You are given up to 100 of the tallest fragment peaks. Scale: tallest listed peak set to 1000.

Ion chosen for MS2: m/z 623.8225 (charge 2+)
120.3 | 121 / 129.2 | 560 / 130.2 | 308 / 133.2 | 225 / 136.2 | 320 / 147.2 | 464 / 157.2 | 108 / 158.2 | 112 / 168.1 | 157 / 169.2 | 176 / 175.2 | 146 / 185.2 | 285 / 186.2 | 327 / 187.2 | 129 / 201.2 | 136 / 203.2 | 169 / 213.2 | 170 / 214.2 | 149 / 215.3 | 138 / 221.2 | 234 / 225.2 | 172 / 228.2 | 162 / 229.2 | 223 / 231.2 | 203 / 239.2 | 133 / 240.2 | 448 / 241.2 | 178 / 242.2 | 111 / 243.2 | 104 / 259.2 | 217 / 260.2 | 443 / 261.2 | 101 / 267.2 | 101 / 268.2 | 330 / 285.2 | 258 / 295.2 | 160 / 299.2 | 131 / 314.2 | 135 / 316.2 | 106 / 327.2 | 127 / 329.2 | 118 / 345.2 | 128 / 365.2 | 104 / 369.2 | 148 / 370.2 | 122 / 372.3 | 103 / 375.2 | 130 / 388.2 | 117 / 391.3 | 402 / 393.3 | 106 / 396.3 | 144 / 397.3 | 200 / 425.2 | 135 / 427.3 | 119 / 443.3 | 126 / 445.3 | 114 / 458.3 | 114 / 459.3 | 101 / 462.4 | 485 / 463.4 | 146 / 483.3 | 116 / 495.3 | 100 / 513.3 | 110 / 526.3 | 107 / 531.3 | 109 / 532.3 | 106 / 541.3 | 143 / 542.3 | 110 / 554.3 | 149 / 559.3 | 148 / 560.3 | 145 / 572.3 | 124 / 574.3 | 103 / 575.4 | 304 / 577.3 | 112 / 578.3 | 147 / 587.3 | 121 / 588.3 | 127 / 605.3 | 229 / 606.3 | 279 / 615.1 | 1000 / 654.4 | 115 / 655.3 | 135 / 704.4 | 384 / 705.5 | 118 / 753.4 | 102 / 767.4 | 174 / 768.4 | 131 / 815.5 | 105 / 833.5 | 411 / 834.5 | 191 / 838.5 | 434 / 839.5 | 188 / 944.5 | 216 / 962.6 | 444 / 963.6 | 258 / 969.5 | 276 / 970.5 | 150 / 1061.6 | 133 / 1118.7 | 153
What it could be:
1. QGVEEELAMLK 99%
PTMs: none; Mass error: +2.4 ppm; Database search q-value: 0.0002; Source protein: 73 kDa paraflagellar rod protein (PFRC, Q26789); Precursor neutral mass: 1245.630 Da
Fragment matches:
615.1 parent-H2O++
129.2 y1-H2O+
462.4 y4+
147.2 y1+
962.6 y8+
260.2 y2+
838.5 b8-H2O+
833.5 y7+
391.3 y3+
704.4 y6+
268.2 b3-NH3+
186.2 b2+
575.4 y5+
969.5 b9-H2O+
963.6 y8+ iso1
285.2 b3+
944.5 y8-H2O+
397.3 b4-NH3+
834.5 y7+ iso1
169.2 b2-NH3+
767.4 b7-H2O+
168.1 b2-H2O+
1118.7 y10+
463.4 y4+ iso1
396.3 b4-H2O+
655.3 b6-NH3+
1061.6 y9+
705.5 y6+ iso1
654.4 b6-H2O+
158.2 a2+
531.3 y9++
526.3 b5-NH3+
815.5 y7-H2O+
267.2 b3-H2O+

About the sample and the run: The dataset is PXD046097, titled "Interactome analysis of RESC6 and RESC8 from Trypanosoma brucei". Sample from Trypanosoma brucei. Conditions of this sample: strain: procyclic form 29-13; material: mitochondrial extract; extract: streptavidin pulldown of biotinylated proteins; genotype: RESC6-TurboID, RESC14 RNAi. The protein sample was treated with trypsin for digestion. Acquisition: HCD on Orbitrap Fusion Lumos. Expect fragment mass errors of up to 0.5 m/z.